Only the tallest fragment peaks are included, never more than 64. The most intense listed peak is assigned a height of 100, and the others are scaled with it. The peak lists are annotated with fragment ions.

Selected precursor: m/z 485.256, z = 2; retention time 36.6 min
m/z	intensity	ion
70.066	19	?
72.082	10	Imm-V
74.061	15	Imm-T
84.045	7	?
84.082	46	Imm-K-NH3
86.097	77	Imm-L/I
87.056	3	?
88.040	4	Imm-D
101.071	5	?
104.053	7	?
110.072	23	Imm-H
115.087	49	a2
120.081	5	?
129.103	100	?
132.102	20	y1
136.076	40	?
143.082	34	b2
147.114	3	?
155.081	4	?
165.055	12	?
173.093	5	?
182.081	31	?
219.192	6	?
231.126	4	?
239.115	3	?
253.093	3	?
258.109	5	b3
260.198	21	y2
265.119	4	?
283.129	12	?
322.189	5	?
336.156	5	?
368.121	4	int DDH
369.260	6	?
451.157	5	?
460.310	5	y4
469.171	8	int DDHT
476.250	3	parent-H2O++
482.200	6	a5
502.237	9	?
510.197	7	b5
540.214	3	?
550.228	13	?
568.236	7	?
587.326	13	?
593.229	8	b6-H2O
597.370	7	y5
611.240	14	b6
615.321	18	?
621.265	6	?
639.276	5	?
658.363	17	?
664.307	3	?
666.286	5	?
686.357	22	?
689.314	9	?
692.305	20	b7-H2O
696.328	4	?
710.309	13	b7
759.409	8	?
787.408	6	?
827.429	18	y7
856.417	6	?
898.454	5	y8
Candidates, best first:
* AADDHTVKL | 0.99
Mods: none; Chemical formula: C41H68N12O15; Calculated monoisotopic mass: 968.4927 Da; Explained intensity: 49%; Source protein: Katanin p80 WD40 repeat-containing subunit B1 (KATNB1, Q9BVA0); Stretches of unproven order: none

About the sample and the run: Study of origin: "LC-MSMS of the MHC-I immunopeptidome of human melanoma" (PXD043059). Species: Homo sapiens. Experimental condition: extract: MHC class I immunoprecipitated peptides. The peptides were measured without protease digestion. Instrument for these spectra: orbitrap.